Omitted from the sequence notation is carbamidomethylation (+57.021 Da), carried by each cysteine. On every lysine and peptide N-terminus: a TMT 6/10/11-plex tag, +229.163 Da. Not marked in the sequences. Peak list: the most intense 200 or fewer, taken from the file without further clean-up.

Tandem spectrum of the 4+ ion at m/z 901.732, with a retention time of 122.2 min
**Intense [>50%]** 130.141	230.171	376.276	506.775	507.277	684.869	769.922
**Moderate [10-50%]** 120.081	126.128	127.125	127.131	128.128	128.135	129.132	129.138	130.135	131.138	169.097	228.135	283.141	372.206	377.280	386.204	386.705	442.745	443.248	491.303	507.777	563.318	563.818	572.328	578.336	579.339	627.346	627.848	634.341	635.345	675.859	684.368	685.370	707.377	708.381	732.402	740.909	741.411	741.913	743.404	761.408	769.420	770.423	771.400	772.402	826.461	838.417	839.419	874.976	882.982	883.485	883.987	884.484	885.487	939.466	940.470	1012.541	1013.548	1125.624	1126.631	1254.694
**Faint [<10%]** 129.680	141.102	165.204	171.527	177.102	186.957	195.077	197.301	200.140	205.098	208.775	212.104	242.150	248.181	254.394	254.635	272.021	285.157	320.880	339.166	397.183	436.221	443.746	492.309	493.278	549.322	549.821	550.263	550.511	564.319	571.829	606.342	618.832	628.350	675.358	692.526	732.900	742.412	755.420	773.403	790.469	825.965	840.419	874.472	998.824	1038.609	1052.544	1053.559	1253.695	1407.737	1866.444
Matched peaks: y(1) at 376.276 | y(2) at 491.303 | y(3) at 578.336 | y(4) at 707.377 | y(5) at 838.417 | y(6) at 939.466 | y(7) at 1052.544 | b(3) at 634.341 | b(4) at 771.400 | b(4)^2 at 386.204 | b(5) at 884.484 | b(5)^2 at 442.745 | b(6) at 1012.541 | b(6)^2 at 506.775 | b(7) at 1125.624 | b(7)^2 at 563.318 | b(8) at 1253.695 | b(8)^2 at 627.346 | b(9)^2 at 684.368 | b(10)^2 at 740.909 | b(11)^2 at 769.420 | b(12)^2 at 825.965 | b(13)^2 at 882.982 | b(8)-NH3^2 at 618.832 | b(9)-H2O^2 at 675.358 | b(9)-NH3^2 at 675.859 | b(10)-NH3^2 at 732.402 | b(13)-NH3^2 at 874.472 | a(3) at 606.342 | a(4) at 743.404 | int PA-CO at 141.102 | int PA at 169.097 | int GF-CO at 177.102 | int NL-CO at 200.140 | int GF at 205.098 | int NP at 212.104 | int NL at 228.135 | int LQ at 242.150 | int NPA at 283.141 | int NLG at 285.157 | int NPAN at 397.183 | imm F at 120.081 | tag ion at 230.171 | tag reporter at 126.128 | tag reporter at 127.125 | tag reporter at 127.131 | tag reporter at 128.128 | tag reporter at 128.135 | tag reporter at 129.132 | tag reporter at 129.138 | tag reporter at 130.135 | tag reporter at 130.141 | tag reporter at 131.138 | y(1)+i at 377.280 | b(4)^2+i at 386.705 | b(5)^2+i at 443.248 | b(5)^2+2i at 443.746 | y(2)+i at 492.309 | b(6)^2+i at 507.277 | b(6)^2+2i at 507.777 | y(3)+i at 579.339 | b(3)+i at 635.345 | b(9)^2+i at 684.869 | b(9)^2+2i at 685.370 | y(4)+i at 708.381 | b(10)-NH3^2+i at 732.900 | b(10)^2+i at 741.411 | b(10)^2+2i at 741.913 | b(10)^2+3i at 742.412 | b(11)^2+i at 769.922 | b(11)^2+2i at 770.423 | b(4)+i at 772.402 | b(4)+2i at 773.403 | b(12)^2+i at 826.461 | y(5)+i at 839.419 | y(5)+2i at 840.419 | b(13)-NH3^2+i at 874.976 | b(13)^2+i at 883.485 | b(13)^2+2i at 883.987 | b(5)+i at 885.487 | y(6)+i at 940.470 | b(6)+i at 1013.548 | b(7)+i at 1126.631 | b(8)+i at 1254.694
Assignment: FQEHLQLQNLGINPANIGFSTLTMESDK 99%
Formula: C154[13C]8H257N39[15N]2O49S
Theoretical neutral mass: 3602.8809 Da
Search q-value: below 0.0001
Measured neutral mass: 3602.899 Da
Stretches of unproven order: F1-E3, P14-T21

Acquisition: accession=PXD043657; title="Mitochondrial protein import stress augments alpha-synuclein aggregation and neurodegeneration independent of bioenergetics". Taxonomy: Mus musculus. The digest was prepared with trypsin. Source instrument: Orbitrap Fusion Lumos.